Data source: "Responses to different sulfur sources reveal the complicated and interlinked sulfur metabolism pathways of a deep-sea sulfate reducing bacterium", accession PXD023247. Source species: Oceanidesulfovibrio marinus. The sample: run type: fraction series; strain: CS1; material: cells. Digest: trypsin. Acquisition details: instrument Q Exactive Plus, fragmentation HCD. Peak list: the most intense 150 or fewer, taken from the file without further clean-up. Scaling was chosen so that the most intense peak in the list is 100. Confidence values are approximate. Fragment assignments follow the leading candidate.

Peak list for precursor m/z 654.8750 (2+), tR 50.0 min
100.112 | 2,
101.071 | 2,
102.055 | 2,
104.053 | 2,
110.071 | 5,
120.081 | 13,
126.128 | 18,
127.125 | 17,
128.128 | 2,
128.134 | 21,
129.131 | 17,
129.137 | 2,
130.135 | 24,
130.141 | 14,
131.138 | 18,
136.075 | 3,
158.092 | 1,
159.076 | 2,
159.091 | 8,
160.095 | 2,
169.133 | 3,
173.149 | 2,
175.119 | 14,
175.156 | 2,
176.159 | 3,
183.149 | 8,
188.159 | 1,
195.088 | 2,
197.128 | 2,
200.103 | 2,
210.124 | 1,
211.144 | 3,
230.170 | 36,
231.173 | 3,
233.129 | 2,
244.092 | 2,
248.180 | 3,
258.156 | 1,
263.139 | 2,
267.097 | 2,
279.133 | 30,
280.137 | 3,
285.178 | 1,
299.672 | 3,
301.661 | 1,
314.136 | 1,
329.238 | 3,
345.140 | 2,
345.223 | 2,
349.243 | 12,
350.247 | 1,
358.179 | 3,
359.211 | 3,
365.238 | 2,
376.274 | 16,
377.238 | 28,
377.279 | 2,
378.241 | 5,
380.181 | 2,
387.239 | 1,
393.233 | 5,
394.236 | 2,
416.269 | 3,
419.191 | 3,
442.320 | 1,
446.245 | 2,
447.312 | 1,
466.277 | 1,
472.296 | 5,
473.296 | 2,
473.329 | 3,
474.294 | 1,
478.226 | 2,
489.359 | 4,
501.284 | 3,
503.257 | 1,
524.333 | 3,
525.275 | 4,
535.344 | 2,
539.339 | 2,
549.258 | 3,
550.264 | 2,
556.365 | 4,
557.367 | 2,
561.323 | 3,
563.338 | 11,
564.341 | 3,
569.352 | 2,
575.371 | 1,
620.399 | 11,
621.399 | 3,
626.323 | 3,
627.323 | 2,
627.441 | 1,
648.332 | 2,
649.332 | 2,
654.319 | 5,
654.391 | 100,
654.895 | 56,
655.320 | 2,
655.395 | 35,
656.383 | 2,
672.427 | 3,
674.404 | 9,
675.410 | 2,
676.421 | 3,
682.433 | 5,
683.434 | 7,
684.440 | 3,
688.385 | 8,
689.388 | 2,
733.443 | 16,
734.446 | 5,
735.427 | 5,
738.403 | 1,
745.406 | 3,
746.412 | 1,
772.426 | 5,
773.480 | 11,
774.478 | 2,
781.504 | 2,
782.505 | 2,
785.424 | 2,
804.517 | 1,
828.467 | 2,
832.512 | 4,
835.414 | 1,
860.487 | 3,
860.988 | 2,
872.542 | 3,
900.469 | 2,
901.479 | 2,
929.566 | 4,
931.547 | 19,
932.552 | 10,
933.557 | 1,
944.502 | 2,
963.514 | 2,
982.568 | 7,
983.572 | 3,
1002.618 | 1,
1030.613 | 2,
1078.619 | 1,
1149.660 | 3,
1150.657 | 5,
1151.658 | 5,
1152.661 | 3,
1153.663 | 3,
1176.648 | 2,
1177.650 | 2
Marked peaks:
y2 279.133
y3 380.181
b1 393.233
b3 561.323
b4 674.404
b5 773.480
b6 872.542
b7 929.566
b8 1030.613
y4-18 419.191
a1 365.238
a8 1002.618
imm Y 136.075
whole tag 230.170
tag reporter 126.128
tag reporter 127.125
tag reporter 128.128
tag reporter 128.134
tag reporter 129.131
tag reporter 129.137
tag reporter 130.135
tag reporter 130.141
tag reporter 131.138
whole tag M+1 231.173
y2 M+1 280.137
b1 M+1 394.236
b4 M+1 675.410
b5 M+1 774.478
Proposed peptide: (tmt)-YPALVVGTPY (confidence 99%)
PTMs: a TMT 6/10/11-plex tag on the N-terminus; Intensity explained: 29%; Backbone bonds with an ion: 7 of 9; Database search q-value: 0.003; Protein: Alpha/beta hydrolase (DQK91_20370, A0A6P1ZCA5); Protein positions: 44-53; Termini: one end was not made by the enzyme